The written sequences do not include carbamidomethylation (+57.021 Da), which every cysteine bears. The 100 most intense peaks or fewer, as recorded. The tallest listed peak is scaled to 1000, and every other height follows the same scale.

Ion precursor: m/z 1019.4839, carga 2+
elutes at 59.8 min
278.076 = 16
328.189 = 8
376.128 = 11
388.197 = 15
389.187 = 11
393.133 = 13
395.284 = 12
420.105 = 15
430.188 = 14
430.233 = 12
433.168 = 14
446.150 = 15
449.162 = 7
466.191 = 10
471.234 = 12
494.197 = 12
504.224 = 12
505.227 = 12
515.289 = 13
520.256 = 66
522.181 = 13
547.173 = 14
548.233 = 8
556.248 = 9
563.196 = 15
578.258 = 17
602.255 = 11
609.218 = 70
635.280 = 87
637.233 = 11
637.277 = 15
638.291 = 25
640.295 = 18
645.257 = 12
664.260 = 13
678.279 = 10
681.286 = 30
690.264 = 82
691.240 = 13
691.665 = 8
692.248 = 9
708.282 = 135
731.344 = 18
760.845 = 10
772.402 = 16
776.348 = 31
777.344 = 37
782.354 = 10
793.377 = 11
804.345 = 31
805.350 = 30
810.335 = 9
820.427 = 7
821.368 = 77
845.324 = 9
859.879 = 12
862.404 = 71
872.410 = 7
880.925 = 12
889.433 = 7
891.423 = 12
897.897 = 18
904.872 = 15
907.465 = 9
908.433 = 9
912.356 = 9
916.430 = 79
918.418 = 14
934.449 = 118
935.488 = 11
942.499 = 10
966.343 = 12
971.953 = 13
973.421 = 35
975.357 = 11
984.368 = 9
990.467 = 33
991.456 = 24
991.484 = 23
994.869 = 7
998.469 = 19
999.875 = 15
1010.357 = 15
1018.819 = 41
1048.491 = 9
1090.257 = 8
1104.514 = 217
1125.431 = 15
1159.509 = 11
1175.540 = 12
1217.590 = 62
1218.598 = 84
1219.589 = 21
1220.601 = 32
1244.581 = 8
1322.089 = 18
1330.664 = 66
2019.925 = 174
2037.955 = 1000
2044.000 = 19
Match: YDNTDVLLNQNIDNQMK
Match probability: 99%
Elemental formula: C85H136N24O32S; Calculated mass: 2036.9473 Da; Cleavages seen: 10 of 16; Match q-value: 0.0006; Organism: Flavobacterium johnsoniae; Neutral mass: 2036.953 Da; Termini: one end was not made by the enzyme; Order not shown by the fragments: Y1-N3, N11-I12, N14-K17
Marked peaks: 328.19 int. DVL | 388.20 y3-H2O | 389.19 y3-NH3 | 393.13 b3 | 446.15 int. DNTD | 466.19 a4 | 494.20 b4 | 520.26 y4 | 609.22 b5 | 635.28 y5 | 690.26 b6-H2O | 708.28 b6 | 731.34 y6-NH3 | 793.38 a7 | 804.35 b7-NH3 | 805.35 b7-NH3 13C | 821.37 b7 | 862.40 y7 | 916.43 b8-H2O | 934.45 b8 | 973.42 y8-NH3 | 990.47 y8 | 1048.49 b9 | 1104.51 y9 | 1159.51 b10-NH3 | 1217.59 y10 | 1218.60 y10 13C | 1330.66 y11 | 2037.96 prec

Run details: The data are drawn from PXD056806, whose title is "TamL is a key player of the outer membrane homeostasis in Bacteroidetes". Organism of origin: Flavobacterium johnsoniae. Sample conditions: medium: CYE medium. Proteins were digested with trypsin. Acquired on timsTOF Pro.